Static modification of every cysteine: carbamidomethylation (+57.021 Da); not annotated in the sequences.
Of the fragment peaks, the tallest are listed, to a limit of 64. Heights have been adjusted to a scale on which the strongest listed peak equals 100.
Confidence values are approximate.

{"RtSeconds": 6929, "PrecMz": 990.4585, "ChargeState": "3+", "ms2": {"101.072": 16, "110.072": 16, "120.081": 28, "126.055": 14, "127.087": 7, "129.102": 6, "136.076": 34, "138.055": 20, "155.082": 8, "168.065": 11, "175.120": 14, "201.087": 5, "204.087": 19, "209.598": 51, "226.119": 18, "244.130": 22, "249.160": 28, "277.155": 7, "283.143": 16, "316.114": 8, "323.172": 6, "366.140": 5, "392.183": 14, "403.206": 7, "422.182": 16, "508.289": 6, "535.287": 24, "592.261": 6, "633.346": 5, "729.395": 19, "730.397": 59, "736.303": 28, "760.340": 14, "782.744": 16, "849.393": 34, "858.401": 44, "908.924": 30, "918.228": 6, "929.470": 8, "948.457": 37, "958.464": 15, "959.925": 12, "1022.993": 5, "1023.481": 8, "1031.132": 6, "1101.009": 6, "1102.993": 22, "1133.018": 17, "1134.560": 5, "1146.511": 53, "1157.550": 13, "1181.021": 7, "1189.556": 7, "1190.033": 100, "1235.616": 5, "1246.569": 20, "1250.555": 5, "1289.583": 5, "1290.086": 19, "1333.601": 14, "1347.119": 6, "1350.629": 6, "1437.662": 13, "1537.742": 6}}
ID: VGFSSLSSCEVTPVGSPRPGTSGWDSCR
Probability: 0.90
PTMs: only the fixed ones
Formula: C124H193N37O44S2
Error: +3.1 ppm
Cleavages seen: 12 of 27
Source protein: Keratin, type II cytoskeletal 80 (KRT80, Q6KB66)
Location: 8-35
Protein's organism: Homo sapiens
Identified fragments: 120.081 imm. F, 129.102 a2, 175.120 y1, 226.119 int. VGS-H2O, 244.130 int. VGS, 422.182 y3, 760.340 y14 2+, 849.393 y16-H2O 2+, 858.401 y16 2+, 908.924 y17 2+, 958.464 y18 2+, 1102.993 y20 2+, 1146.511 y21 2+, 1181.021 y22-H2O 2+, 1190.033 y22 2+, 1246.569 y23 2+, 1290.086 y24 2+, 1333.601 y25 2+

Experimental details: The biological source of the sample is Homo sapiens. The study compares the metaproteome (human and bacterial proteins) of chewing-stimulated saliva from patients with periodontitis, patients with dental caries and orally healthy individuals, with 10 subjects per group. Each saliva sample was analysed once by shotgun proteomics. Conditions of this sample: material: stimulated saliva; extract: LysC and trypsin digest; method: nano-LC C18 reversed phase, Q Exactive HF, top12 DDA HCD. Dissociation method: HCD.